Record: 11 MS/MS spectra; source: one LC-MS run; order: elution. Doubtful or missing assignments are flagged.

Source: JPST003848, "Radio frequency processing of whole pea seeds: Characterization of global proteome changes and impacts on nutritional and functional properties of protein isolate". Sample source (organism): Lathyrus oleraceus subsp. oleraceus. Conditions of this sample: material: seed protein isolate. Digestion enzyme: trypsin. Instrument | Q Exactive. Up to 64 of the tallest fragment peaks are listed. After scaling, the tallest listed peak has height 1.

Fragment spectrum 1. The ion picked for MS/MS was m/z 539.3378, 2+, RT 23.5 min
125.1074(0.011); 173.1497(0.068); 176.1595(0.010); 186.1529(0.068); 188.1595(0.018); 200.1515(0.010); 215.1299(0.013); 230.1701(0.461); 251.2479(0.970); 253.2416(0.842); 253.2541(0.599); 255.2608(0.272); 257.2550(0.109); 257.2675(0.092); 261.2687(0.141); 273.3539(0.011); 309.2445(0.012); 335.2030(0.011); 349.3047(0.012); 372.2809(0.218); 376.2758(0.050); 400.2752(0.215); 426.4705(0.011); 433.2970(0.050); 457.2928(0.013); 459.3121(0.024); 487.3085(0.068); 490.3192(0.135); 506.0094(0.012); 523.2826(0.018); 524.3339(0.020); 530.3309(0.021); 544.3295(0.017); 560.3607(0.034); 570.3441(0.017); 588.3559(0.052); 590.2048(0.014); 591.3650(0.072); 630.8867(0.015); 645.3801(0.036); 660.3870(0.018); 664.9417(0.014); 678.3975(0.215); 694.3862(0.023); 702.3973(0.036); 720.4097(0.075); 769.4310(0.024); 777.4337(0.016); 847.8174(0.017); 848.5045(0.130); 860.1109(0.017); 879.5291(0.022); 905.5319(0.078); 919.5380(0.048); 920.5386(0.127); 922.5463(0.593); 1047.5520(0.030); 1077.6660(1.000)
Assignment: none found

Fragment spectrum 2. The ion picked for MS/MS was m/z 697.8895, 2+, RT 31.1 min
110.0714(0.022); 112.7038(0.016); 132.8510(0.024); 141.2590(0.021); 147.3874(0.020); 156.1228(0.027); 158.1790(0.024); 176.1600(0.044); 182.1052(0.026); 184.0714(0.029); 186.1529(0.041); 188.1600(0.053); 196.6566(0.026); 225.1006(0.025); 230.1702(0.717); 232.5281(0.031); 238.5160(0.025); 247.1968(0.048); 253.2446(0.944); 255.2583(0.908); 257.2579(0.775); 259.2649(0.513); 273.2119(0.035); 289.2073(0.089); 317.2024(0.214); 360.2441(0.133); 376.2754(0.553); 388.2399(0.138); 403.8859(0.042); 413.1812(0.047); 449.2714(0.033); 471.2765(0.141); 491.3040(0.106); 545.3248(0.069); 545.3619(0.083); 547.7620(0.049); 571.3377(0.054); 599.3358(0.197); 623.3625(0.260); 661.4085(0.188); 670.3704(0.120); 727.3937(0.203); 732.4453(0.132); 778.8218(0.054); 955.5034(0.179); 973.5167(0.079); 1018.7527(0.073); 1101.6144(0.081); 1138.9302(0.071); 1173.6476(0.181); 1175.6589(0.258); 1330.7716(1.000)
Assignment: [+229.1629]-SAM[+15.9949]QAGIDK[+229.1629], probability 85%
Peak labels:
- 230.1702: cleaved tag
- 289.2073: a(1)
- 317.2024: b(1)
- 360.2441: a(2)
- 376.2754: y(1)
- 388.2399: b(2)
- 471.2765: b(3)-64
- 491.3040: y(2)
- 599.3358: b(4)-64
- 661.4085: y(4)
- 670.3704: b(5)-64
- 727.3937: b(6)-64
- 732.4453: y(5)
- 955.5034: b(8)-64

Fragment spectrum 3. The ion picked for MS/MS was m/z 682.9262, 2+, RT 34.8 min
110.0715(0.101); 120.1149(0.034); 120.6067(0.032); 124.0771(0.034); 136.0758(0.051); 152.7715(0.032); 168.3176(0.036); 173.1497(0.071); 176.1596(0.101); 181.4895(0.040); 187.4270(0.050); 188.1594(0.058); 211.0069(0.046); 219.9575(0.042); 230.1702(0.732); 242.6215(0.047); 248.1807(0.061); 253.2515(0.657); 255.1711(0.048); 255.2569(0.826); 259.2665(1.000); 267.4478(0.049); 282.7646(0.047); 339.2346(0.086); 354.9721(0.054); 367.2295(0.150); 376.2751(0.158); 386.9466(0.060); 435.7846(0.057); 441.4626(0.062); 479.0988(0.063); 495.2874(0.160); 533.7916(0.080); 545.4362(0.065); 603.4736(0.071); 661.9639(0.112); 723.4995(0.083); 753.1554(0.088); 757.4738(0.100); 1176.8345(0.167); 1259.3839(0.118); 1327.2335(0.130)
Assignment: unassigned

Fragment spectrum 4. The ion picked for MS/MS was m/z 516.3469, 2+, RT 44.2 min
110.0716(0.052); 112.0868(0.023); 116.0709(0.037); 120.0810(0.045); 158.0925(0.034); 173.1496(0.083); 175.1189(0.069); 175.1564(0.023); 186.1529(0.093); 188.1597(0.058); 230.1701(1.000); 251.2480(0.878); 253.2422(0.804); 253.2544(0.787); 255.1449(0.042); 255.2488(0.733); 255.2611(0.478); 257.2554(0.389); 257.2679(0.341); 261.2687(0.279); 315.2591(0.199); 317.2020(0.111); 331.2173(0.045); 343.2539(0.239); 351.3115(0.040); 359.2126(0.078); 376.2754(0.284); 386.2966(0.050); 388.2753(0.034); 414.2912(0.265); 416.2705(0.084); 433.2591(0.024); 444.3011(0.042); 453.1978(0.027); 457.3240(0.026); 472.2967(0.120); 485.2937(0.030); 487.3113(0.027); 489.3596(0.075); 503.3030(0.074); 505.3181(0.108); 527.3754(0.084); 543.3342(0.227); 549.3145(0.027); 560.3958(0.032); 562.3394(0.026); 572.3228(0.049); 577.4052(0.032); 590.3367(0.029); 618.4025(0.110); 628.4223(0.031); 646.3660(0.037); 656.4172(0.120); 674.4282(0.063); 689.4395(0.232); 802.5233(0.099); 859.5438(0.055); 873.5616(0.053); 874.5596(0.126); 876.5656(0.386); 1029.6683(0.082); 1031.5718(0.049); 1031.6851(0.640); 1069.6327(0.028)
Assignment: no peptide assigned

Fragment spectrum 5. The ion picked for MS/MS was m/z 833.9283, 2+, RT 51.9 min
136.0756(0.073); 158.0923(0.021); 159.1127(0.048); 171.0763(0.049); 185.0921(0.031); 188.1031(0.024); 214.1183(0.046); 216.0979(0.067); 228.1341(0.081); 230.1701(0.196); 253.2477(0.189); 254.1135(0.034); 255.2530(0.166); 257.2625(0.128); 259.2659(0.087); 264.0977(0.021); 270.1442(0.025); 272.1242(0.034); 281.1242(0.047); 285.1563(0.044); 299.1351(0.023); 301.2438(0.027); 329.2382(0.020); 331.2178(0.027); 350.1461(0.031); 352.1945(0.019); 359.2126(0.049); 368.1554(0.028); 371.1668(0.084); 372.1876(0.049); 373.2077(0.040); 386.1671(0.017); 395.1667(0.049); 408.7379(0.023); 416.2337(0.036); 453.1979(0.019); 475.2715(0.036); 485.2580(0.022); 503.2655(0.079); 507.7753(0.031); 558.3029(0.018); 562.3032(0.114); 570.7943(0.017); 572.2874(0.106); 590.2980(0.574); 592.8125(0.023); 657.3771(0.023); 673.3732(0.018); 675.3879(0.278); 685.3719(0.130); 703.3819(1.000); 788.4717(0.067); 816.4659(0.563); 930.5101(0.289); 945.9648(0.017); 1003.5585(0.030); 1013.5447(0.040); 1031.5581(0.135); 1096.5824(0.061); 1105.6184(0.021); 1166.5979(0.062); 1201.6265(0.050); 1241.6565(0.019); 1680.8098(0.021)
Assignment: no peptide assigned

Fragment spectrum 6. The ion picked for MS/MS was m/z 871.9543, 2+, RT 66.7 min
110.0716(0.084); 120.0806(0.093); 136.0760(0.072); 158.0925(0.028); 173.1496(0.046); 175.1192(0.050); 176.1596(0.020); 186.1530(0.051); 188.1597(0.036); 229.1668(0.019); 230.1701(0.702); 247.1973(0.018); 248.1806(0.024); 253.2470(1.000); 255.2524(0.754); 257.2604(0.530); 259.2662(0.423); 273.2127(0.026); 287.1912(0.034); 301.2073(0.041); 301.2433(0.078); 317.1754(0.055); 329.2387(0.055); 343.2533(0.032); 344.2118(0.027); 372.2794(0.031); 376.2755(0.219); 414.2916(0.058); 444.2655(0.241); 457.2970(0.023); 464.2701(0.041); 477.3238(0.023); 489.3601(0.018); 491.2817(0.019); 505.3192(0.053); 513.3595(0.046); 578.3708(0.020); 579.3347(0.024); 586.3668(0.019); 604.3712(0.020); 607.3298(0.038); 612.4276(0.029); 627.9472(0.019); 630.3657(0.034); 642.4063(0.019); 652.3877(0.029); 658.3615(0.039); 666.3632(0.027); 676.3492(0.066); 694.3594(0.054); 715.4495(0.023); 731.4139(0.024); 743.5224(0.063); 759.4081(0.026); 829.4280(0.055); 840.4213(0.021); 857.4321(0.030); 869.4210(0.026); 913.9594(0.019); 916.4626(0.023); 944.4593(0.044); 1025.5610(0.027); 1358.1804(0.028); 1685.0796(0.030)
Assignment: [+229.1629]-VDYSYSFFEK[+229.1629], probability 98%
Peak labels:
- 120.0806: F immonium
- 136.0760: Y immonium
- 230.1701: cleaved tag
- 301.2433: a(1)
- 329.2387: b(1)
- 376.2755: y(1)
- 444.2655: b(2)
- 505.3192: y(2)
- 579.3347: a(3)
- 607.3298: b(3)
- 652.3877: y(3)
- 666.3632: a(4)
- 676.3492: b(4)-18
- 694.3594: b(4)
- 829.4280: a(5)
- 857.4321: b(5)
- 916.4626: a(6)
- 944.4593: b(6)

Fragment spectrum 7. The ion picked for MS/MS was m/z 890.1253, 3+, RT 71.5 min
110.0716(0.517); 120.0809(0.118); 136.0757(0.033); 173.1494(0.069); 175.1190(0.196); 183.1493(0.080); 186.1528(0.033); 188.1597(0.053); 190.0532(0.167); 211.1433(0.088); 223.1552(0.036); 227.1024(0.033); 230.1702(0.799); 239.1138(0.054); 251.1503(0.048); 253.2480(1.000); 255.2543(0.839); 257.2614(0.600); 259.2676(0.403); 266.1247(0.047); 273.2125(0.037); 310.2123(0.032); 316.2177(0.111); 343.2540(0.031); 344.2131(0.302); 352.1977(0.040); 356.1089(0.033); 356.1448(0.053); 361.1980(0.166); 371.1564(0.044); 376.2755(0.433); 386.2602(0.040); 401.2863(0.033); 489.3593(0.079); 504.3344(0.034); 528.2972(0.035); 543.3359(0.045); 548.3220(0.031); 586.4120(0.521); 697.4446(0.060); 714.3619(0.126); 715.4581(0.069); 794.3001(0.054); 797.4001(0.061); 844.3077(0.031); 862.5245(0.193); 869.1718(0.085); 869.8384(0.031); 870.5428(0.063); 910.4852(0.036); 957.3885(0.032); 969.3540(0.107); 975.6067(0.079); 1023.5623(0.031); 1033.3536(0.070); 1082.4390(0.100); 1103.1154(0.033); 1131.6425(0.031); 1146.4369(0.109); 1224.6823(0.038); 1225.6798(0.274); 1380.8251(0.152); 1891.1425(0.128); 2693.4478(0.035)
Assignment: [+42.0106]-M[+15.9949]DDSSSSHQLPIVTHLFEPIK[+229.1629], probability 90%
Peak labels:
- 110.0716: H immonium
- 120.0809: F immonium
- 190.0532: b(1)
- 230.1702: cleaved tag
- 310.2123: internal PIV
- 352.1977: internal THL
- 356.1089: b(3)-64
- 376.2755: y(1)
- 489.3593: y(2)
- 548.3220: y(7)-17^2
- 586.4120: y(3)
- 697.4446: y(4)-18
- 715.4581: y(4)
- 862.5245: y(5)
- 969.3540: b(9)-64
- 975.6067: y(6)
- 1033.3536: b(9)
- 1082.4390: b(10)-64
- 1146.4369: b(10)

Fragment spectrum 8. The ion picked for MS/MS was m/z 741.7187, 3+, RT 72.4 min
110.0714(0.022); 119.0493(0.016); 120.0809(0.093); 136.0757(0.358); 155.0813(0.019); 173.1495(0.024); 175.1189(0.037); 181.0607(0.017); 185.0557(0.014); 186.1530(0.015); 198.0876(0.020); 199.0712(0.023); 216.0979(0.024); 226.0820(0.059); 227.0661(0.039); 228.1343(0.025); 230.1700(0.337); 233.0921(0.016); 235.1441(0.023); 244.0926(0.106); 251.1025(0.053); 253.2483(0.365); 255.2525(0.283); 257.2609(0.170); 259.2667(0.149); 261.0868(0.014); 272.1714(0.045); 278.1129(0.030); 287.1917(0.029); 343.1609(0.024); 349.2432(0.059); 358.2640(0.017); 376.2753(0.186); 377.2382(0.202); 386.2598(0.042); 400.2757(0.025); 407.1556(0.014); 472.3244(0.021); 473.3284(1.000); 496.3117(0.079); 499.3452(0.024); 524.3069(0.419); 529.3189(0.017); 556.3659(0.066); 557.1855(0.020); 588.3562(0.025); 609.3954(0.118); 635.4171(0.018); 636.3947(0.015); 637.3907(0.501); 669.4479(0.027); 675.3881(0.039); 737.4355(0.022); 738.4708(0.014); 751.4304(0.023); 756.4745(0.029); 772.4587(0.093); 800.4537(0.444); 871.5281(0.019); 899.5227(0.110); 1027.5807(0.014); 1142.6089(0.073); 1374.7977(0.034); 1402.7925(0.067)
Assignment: [+229.1629]-FFIYVQDYNESDPK[+229.1629], probability 98%
Peak labels:
- 120.0809: F immonium
- 136.0757: Y immonium
- 216.0979: internal QD-28
- 228.1343: internal VQ
- 230.1700: cleaved tag
- 244.0926: internal QD
- 278.1129: internal YN
- 343.1609: internal VQD
- 349.2432: a(1)
- 358.2640: y(1)-18
- 376.2753: y(1)
- 377.2382: b(1)
- 407.1556: internal QDY
- 473.3284: y(2)
- 496.3117: a(2)
- 524.3069: b(2)
- 588.3562: y(3)
- 609.3954: a(3)
- 637.3907: b(3)
- 675.3881: y(4)
- 772.4587: a(4)
- 800.4537: b(4)
- 871.5281: a(5)
- 899.5227: b(5)
- 1027.5807: b(6)
- 1142.6089: b(7)

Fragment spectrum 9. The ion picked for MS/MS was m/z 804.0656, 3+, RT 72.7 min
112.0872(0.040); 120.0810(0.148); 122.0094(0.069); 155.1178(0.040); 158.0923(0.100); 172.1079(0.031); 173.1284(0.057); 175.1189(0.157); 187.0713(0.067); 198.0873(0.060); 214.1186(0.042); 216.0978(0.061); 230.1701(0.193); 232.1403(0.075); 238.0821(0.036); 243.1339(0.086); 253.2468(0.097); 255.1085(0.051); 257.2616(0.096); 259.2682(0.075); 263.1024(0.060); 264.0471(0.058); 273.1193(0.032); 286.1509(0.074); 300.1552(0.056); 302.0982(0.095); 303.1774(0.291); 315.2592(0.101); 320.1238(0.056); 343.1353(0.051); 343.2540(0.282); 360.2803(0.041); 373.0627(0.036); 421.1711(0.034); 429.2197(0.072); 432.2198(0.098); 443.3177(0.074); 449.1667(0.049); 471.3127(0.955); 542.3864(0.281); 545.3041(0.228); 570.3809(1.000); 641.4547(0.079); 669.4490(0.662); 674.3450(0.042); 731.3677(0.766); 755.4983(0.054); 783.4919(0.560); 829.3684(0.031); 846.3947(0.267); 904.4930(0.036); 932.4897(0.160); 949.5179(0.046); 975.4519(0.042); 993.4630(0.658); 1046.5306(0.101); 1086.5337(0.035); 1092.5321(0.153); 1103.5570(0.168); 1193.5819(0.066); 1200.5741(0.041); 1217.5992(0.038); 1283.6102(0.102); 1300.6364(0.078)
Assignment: [+229.1629]-LQVVNC[+45.9877]NGNTVFDGELEAGR, probability 90%
Peak labels:
- 112.0872: R-17 immonium
- 120.0810: F immonium
- 158.0923: y(1)-17
- 175.1189: y(1)
- 187.0713: internal GE
- 198.0873: internal NT-18
- 214.1186: internal VN
- 216.0978: internal NT
- 230.1701: cleaved tag
- 232.1403: y(2)
- 243.1339: internal EL
- 255.1085: internal GNT-18
- 263.1024: internal FD
- 264.0471: internal NC[+45.9877]
- 273.1193: internal GNT
- 286.1509: y(3)-17
- 300.1552: internal GEL
- 302.0982: internal DGE
- 303.1774: y(3)
- 315.2592: a(1)
- 320.1238: internal FDG
- 343.2540: b(1)
- 432.2198: y(4)
- 443.3177: a(2)
- 449.1667: internal FDGE
- 471.3127: b(2)
- 542.3864: a(3)
- 545.3041: y(5)
- 570.3809: b(3)
- 641.4547: a(4)
- 669.4490: b(4)
- 674.3450: y(6)
- 731.3677: y(7)
- 755.4983: a(5)
- 783.4919: b(5)
- 829.3684: y(8)-17
- 846.3947: y(8)
- 904.4930: a(6)
- 932.4897: b(6)
- 975.4519: y(9)-18
- 993.4630: y(9)
- 1046.5306: b(7)
- 1086.5337: b(8)-17
- 1092.5321: y(10)
- 1103.5570: b(8)
- 1193.5819: y(11)
- 1200.5741: b(9)-17
- 1217.5992: b(9)
- 1300.6364: b(10)-18

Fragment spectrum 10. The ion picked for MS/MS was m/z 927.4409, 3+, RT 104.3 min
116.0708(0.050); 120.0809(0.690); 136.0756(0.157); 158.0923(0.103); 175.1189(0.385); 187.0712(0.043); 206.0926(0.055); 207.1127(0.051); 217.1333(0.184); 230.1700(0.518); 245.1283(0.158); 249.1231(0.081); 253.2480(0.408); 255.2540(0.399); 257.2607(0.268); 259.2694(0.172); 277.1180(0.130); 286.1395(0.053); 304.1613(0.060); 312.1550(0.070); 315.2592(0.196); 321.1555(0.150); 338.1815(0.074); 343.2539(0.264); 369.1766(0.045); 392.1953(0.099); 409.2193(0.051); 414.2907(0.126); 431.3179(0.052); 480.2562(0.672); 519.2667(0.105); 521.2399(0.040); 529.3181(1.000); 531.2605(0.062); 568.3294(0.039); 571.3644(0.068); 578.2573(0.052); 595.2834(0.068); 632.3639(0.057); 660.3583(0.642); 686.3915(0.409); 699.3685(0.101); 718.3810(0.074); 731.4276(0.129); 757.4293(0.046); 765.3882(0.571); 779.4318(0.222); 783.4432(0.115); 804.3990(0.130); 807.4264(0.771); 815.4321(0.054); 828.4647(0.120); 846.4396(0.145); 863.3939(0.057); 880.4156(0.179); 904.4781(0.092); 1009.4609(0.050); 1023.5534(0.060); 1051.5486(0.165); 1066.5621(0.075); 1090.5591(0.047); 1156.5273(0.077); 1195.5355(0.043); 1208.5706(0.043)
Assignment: unassigned

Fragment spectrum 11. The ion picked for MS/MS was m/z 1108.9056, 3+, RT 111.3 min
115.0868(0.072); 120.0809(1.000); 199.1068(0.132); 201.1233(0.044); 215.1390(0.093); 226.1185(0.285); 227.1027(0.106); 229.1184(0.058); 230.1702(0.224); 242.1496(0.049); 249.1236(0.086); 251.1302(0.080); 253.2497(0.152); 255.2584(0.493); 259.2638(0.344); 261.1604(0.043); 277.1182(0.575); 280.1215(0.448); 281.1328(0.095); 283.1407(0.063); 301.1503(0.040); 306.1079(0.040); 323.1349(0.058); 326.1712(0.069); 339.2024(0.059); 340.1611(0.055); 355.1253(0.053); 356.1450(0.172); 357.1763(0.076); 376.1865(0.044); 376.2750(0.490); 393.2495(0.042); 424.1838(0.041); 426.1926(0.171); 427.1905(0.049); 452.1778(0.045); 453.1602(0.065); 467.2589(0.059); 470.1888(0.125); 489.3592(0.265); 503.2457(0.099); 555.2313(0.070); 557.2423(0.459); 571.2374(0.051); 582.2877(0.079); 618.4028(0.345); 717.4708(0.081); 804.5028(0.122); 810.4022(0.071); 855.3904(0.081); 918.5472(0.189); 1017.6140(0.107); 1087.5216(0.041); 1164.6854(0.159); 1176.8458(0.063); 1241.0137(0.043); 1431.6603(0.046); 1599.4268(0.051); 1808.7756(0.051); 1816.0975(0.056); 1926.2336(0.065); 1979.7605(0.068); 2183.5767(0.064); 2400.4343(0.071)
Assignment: no peptide assigned